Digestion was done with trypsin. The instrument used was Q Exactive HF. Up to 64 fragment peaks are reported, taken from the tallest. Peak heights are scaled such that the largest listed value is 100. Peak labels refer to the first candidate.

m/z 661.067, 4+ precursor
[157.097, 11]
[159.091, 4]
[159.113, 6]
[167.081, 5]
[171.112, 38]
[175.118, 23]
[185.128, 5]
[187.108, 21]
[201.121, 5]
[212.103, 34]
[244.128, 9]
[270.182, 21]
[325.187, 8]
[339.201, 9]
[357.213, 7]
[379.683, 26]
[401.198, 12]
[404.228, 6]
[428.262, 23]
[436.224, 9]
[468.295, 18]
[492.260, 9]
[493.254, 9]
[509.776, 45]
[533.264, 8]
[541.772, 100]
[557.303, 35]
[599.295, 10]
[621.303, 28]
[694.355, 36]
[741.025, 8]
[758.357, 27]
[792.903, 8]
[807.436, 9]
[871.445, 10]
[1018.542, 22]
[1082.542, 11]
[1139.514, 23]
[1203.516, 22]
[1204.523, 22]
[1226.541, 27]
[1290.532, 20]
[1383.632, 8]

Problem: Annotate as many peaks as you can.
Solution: 175.12 y1 +R, 492.26 y4 +AVM(ox), 621.30 y5 +E, 758.36 y6 +H, 379.68 y6²⁺, 871.45 y7 +L, 436.22 y7²⁺, 493.25 y8²⁺ +N, 1082.54 y9 +P, 541.77 y9²⁺, 599.30 y10²⁺ +D, 171.11 b2 +LG, 270.18 b3 +V, 357.21 b4 +S, 741.03 b20³⁺, 428.26 y4-CH4SO, 557.30 y5-CH4SO, 404.23 y7-CH4SO²⁺, 1018.54 y9-CH4SO, 509.78 y9-CH4SO²⁺, 533.26 y9-NH3²⁺, 339.20 b4-H2O, 157.10 int. GV, 159.11 int. VS-CO, 187.11 int. VS, 212.10 int. PN, 244.13 int. GVS, 325.19 int. PNL, 401.20 int. PM(ox)R

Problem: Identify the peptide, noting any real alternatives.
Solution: LGVSPM(ox)RPEGQEFDPNLHEAVM(ox)R [confident]

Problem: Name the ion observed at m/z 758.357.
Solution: The peak at m/z 758.357 comes from y6, that is, the last 6 residues (HEAVMR), charge 1+.

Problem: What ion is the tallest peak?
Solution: Ion y9²⁺ is the peak at m/z 541.772: the last 9 residues (PNLHEAVMR), charge 2+.

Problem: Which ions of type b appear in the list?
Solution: b2, b3, b4 and b20.

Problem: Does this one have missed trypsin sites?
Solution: No missed cleavages.